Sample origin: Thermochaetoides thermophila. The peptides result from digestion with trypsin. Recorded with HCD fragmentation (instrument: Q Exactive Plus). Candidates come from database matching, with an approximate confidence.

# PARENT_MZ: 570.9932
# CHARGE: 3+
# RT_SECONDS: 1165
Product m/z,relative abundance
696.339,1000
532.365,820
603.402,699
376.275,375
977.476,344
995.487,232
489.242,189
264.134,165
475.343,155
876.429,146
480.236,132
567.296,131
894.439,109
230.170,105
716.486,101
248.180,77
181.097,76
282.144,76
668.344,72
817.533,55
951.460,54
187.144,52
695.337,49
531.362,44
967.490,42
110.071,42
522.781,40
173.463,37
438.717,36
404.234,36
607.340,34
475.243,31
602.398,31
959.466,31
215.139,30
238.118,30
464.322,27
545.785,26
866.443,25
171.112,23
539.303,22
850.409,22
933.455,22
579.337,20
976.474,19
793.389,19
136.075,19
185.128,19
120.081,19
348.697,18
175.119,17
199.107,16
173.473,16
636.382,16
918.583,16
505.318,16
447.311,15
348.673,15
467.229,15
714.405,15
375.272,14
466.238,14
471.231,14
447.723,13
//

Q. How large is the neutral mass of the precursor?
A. Taking the proton mass 1.00728 off the m/z and then multiplying by 3 gives 1709.958 Da.

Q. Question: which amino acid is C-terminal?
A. That is lysine (K).

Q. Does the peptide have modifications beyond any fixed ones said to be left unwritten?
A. Yes; a TMT 6/10/11-plex tag on the N-terminus and a TMT 6/10/11-plex tag on K12.

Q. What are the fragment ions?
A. 376.275 is y1, 475.343 is y2, 532.365 is y3, 603.402 is y4, 716.486 is y5, 817.533 is y6, 918.583 is y7, 404.234 is b2, 567.296 is b3, 696.339 is b4, 793.389 is b5, 894.439 is b6, 995.487 is b7, 876.429 is b6-H2O, 977.476 is b7-H2O, 539.303 is a3, 668.344 is a4, 866.443 is a6, 967.490 is a7, 171.112 is int. PT-CO, 181.097 is int. PT-H2O, 185.128 is int. IA, 187.144 is int. TI-CO, 199.107 is int. PT, 215.139 is int. TI, 136.075 is immonium Y, 230.170 is whole tag

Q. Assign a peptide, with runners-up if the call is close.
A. (tmt)-SSYEPTTIAGVK(tmt) - 0.99

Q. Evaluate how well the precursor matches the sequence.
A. Calc. m/z 570.9941, error -1.6 ppm.